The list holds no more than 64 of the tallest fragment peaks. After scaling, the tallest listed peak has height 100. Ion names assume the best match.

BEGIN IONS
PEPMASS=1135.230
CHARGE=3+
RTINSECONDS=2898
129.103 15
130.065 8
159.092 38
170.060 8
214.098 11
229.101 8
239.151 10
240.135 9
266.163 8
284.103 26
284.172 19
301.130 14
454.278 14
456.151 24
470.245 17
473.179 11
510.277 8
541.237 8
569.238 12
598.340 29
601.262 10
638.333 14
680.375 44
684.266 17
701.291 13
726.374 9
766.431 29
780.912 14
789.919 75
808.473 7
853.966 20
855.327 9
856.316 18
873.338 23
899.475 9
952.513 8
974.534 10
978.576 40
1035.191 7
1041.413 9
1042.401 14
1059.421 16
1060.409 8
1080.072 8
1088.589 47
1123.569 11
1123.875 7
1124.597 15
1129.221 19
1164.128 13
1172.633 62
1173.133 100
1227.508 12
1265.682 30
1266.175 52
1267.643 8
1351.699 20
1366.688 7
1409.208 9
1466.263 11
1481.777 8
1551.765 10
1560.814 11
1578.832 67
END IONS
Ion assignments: 284.17 is y2, 454.28 is y4, 680.38 is y6, 808.47 is y7, 978.58 is y9, 1481.78 is y13, 1578.83 is y14, 789.92 is y14 2+, 853.97 is y15 2+, 974.53 is y17 2+, 1088.59 is y19 2+, 1172.63 is y21 2+, 1265.68 is y22 2+, 1351.70 is y24 2+, 1409.21 is y25 2+, 1551.77 is y28 2+, 301.13 is b2, 473.18 is b4, 701.29 is b6, 873.34 is b8, 1059.42 is b9, 1227.51 is b11, 129.10 is y1-H2O, 266.16 is y2-H2O, 1560.81 is y14-H2O, 780.91 is y14-H2O 2+, 1080.07 is y19-NH3 2+, 284.10 is b2-NH3, 456.15 is b4-NH3, 569.24 is b5-NH3, 684.27 is b6-NH3, 855.33 is b8-H2O, 856.32 is b8-NH3, 1041.41 is b9-H2O, 1042.40 is b9-NH3, 1129.22 is precursor-NH3 3+, 229.10 is int(PM), 470.25 is int(PMLQ), 510.28 is int(PAPML), 598.34 is int(PMLQK), 601.26 is int(PPYQD), 638.33 is int(PAPMLQ), 159.09 is Imm-W, 1173.13 is y21 2+ M+1, 1266.18 is y22 2+ M+1
Possible identities:
- WNGDLDGDWPAPMLQKPPYQDGLKPEGIHK via the M+1 peak 90%
Modified residues: none
Formula: C155H228N40O45S
Calculated mass: 3401.6503 Da
Cleavages seen: 16 of 29
Precursor neutral mass: 3402.668 Da (M+1 peak)
Order not fixed by the main ion series: W1-N2, G3-D4, G7-D8, P10-A11, P12-M13, L14-Q15, P18-D21, G22-L23, P25-E26, G27-I28, H29-K30

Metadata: The specimen is from Homo sapiens. Fragmented by HCD.